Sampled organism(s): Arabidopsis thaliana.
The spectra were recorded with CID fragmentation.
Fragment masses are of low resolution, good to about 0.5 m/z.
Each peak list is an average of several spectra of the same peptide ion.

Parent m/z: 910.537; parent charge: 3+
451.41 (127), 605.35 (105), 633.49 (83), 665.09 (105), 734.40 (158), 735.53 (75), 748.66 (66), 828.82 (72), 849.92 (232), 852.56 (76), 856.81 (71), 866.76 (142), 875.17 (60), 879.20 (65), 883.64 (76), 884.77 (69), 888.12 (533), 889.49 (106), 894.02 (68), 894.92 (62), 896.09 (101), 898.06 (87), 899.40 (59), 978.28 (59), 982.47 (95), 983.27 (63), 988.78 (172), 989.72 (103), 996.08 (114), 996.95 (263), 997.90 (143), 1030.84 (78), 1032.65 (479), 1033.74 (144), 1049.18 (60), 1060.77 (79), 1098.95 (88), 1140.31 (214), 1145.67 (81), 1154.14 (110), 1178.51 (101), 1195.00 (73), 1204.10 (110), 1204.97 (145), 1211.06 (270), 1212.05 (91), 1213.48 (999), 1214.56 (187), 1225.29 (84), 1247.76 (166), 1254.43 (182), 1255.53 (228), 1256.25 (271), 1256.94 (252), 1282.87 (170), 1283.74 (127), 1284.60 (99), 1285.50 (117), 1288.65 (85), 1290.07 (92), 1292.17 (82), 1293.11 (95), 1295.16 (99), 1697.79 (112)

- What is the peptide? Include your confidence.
  - (+304.21)-AGTVTANIPQAIEEFK(+304.21)K(+304.21): 99%

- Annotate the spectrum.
  b_8+ 1032.65, y_9++ 849.92, b_16++ or y_15-H2O++ 1140.31, b_5+ 734.40, b_8+ iso1 1033.74, y_1+ 451.41, a_4+ 605.35, b_11++ 665.09, y_14++ 1098.95, y_5+ 1288.65, b_4+ 633.49, y_3+ 1030.84, y_2+ 883.64, b_5+ iso1 735.53, y_13++ 1049.18